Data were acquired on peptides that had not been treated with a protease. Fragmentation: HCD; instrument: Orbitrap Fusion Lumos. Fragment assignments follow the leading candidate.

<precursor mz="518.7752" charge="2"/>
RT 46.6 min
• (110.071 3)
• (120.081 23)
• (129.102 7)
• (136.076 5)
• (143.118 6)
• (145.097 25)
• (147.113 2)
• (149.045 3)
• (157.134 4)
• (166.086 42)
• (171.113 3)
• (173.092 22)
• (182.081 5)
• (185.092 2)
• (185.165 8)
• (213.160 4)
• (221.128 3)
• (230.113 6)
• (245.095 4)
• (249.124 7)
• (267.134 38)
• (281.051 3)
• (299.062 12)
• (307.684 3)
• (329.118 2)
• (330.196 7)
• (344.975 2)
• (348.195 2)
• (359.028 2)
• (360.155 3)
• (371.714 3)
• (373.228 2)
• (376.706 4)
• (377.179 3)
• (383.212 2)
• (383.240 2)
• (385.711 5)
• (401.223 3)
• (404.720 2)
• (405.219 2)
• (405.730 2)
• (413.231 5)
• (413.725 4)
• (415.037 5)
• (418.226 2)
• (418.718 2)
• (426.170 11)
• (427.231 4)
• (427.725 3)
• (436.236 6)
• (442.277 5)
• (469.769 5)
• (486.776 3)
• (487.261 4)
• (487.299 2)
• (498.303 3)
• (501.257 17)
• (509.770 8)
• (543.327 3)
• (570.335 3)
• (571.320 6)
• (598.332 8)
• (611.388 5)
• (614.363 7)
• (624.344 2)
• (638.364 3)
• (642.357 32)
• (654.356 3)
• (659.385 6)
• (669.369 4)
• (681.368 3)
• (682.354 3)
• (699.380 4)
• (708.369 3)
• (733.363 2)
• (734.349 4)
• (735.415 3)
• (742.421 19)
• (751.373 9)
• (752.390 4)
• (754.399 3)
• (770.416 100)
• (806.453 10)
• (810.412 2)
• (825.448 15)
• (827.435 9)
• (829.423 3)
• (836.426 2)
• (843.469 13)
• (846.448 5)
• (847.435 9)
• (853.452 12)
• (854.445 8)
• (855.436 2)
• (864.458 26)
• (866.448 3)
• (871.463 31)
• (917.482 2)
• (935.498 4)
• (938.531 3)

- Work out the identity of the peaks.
  166.086 y1 +F, 267.134 y2 +T, 751.373 y6, 864.458 y7 +I, 935.498 y8 +A, 173.092 b2 +TA, 442.277 b4 +IR, 571.320 b5 +E, 642.357 b6 +A, 770.416 b7 +Q, 385.711 b7++, 871.463 b8 +T, 436.236 b8++, 249.124 y2-H2O, 377.179 y3-H2O, 733.363 y6-H2O, 734.349 y6-NH3, 846.448 y7-H2O, 847.435 y7-NH3, 917.482 y8-H2O, 624.344 b6-H2O, 376.706 b7-H2O++, 853.452 b8-H2O, 854.445 b8-NH3, 427.231 b8-H2O++, 427.725 b8-NH3++, 145.097 a2, 543.327 a5, 614.363 a6, 742.421 a7, 843.469 a8, 509.770 p-H2O++, 230.113 int(QT), 120.081 immonium F

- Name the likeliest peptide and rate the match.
  TAIREAQTF (99%)

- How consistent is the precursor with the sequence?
  Computed m/z 518.7747, giving +0.9 ppm error.

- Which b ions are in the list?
  b2, b4, b5, b6, b7 and b8.

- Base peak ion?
  m/z 770.416: b7, the first 7 residues (TAIREAQ), charge 1+.

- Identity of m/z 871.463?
  Assignment for m/z 871.463: b8, i.e. the first 8 residues (TAIREAQT), charge 1+.